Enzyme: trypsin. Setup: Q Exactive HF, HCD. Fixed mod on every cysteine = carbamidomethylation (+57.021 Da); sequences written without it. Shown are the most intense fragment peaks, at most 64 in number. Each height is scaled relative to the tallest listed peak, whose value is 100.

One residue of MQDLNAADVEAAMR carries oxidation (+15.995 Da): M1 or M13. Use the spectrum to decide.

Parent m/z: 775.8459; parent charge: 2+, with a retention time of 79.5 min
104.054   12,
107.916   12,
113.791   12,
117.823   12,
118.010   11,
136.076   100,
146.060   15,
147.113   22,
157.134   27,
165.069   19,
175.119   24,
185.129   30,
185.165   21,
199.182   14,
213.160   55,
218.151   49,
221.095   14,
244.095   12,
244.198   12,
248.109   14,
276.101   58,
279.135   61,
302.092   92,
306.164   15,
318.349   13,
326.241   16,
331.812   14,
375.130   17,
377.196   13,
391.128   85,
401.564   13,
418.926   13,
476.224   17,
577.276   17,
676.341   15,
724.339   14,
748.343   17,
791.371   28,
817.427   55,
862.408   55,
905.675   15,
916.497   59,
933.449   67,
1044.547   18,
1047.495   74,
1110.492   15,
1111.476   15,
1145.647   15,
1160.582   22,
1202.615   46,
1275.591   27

A fit to b3 at 391.128, y9 at 933.449 and y10 at 1047.495 is obtained with M1 and not with M13. M1 bears the modification, and the peptide is M[Oxidation]QDLNAADVEAAMR.

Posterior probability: 0.90
Explained peaks:
391.13 b3
1047.50 y10
933.45 y9
276.10 b2
862.41 y8
791.37 y7
1275.59 y12
175.12 y1
1160.58 y11
577.28 y5
676.34 y6
306.16 y2
248.11 a2
377.20 y3
104.05 Imm-M